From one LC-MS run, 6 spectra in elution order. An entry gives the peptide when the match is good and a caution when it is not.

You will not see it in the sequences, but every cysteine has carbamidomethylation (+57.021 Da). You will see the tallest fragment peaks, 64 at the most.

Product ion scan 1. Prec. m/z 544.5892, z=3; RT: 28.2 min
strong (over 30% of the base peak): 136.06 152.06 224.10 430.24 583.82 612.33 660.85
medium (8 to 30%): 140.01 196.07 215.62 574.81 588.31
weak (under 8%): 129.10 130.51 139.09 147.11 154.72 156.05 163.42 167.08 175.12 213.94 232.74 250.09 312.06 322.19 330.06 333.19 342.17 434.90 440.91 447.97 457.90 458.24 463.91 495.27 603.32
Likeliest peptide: GSS(+79.97)PGPRPVEGTPASR [60%]; or GS(+79.97)SPGPRPVEGTPASR [30%]
Ion assignments for the leading candidate: {"175.12": "y1+", "333.19": "y3+", "430.24": "y4+", "215.62": "y4++", "588.31": "y6+", "583.82": "y11++", "612.33": "y12++", "660.85": "y13++", "440.91": "y13+++", "312.06": "b3+", "574.81": "y11-H2O++", "603.32": "y12-H2O++"}

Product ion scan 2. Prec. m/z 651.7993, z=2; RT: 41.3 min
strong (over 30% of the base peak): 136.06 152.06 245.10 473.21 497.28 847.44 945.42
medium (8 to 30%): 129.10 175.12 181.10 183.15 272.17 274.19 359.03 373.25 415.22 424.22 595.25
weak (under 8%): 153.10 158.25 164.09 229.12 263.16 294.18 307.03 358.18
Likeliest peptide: IPM(+15.99)PPSS(+79.97)PQPR [80%]; or IPM(+15.99)PPS(+79.97)SPQPR [20%]
Ion assignments for the leading candidate: {"175.12": "y1+", "272.17": "y2+", "497.28": "y4+", "945.42": "y8+", "473.21": "y8++", "595.25": "y10++", "358.18": "b3+", "847.44": "y8-H3PO4+", "424.22": "y8-H3PO4++", "294.18": "b3-CH4SO+", "183.15": "a2+", "245.10": "int. PM(+15.99)"}

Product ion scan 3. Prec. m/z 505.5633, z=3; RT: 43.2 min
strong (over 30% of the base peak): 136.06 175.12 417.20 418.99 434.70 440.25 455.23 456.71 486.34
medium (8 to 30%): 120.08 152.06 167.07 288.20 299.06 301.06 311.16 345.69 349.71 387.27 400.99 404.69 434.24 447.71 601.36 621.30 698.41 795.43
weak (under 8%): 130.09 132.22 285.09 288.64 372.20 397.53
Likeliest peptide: SRQT(+79.97)PS(+79.97)PDVVLR [95%]
PTMs: phosphorylation on T4 and phosphorylation on S6
Precursor mass error: -0.7 ppm
Bonds covered: 7 of 11
Ion assignments: {"175.12": "y1+", "288.20": "y2+", "387.27": "y3+", "486.34": "y4+", "601.36": "y5+", "698.41": "y6+", "349.71": "y6++", "372.20": "b3+", "455.23": "b4-H3PO4+"}

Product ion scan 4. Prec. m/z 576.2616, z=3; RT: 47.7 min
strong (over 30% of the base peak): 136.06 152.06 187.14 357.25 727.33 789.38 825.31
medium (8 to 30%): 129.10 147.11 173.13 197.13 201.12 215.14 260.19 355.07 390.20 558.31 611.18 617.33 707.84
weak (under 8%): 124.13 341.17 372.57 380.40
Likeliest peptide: TLDRS(+79.97)GDLGDMEPLK [95%]
PTMs: phosphorylation on S5
Precursor mass error: -0.9 ppm
Bonds covered: 7 of 14
Ion assignments: {"147.11": "y1+", "260.19": "y2+", "357.25": "y3+", "617.33": "y5+", "789.38": "y7+", "215.14": "b2+", "825.31": "b7+", "129.10": "y1-H2O+", "707.84": "y13-H3PO4++", "197.13": "b2-H2O+", "727.33": "b7-H3PO4+", "187.14": "a2+"}

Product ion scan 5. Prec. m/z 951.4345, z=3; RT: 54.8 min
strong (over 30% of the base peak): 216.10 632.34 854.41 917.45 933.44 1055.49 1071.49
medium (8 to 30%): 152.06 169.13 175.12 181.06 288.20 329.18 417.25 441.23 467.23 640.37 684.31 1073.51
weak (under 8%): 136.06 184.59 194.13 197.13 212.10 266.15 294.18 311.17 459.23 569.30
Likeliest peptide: SQLPTLEQDGGTQNPVSS(+79.97)PGM(+15.99)SQELR [65%]; or SQLPTLEQDGGTQNPVS(+79.97)SPGM(+15.99)SQELR [20%]
Ion assignments for the leading candidate: {"175.12": "y1+", "288.20": "y2+", "417.25": "y3+", "632.34": "y5+", "933.44": "y8+", "467.23": "y8++", "216.10": "b2+", "329.18": "b3+", "640.37": "b6+", "311.17": "b3-H2O+", "169.13": "int. PV-CO", "197.13": "int. PV", "212.10": "int. NP", "441.23": "int. PTLE"}

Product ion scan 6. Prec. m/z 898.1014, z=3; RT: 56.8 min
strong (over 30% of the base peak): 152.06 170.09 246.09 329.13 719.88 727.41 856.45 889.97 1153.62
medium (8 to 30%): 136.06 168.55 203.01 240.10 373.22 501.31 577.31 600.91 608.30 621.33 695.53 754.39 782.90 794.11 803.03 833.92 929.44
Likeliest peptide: NMTVEQLLTGS(+79.97)PTSPTVEPEKPTR [85%]
PTMs: phosphorylation on S11
Precursor mass error: -0.1 ppm
Bonds covered: 7 of 23
Ion assignments: {"373.22": "y3+", "501.31": "y4+", "727.41": "y6+", "856.45": "y7+", "1153.62": "y10+", "577.31": "y10++", "719.88": "y13++", "246.09": "b2+", "754.39": "y14-H3PO4++", "782.90": "y15-H3PO4++", "889.97": "y17-H3PO4++", "329.13": "b3-H2O+"}

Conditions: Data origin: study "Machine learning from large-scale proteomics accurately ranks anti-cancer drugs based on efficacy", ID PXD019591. Sample from Homo sapiens. The digestion used trypsin. Acquisition instrument: Q Exactive Plus.